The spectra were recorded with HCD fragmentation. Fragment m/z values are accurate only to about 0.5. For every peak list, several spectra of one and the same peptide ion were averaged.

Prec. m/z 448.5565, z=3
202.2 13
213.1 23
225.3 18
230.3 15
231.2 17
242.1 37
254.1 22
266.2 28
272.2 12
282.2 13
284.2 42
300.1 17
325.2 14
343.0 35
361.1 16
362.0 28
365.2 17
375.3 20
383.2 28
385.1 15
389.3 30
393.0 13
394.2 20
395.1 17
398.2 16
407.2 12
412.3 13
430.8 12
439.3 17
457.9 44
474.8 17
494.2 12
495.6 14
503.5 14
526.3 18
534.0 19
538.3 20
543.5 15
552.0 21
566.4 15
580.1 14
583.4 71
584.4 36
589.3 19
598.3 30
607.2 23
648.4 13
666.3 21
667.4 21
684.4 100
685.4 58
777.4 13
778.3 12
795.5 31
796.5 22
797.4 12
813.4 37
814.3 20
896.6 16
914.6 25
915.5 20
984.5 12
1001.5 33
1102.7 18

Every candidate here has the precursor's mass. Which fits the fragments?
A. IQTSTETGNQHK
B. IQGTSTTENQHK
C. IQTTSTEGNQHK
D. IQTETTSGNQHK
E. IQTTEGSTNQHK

Option A, IQTSTETGNQHK. Matching b and y ions: 14 for A, 6 for B, 11 for C, 9 for D and 8 for E.

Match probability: 99%
Identified fragments:
* 284.2 = y2
* 412.3 = y3
* 526.3 = y4
* 583.4 = y5
* 684.4 = y6
* 343.0 = y6++
* 813.4 = y7
* 407.2 = y7++
* 457.9 = y8++
* 1001.5 = y9
* 552.0 = y10++
* 242.1 = b2
* 394.2 = y3-H2O
* 325.2 = b3-H2O
* 584.4 = y5 M+1
* 685.4 = y6 M+1
* 814.3 = y7 M+1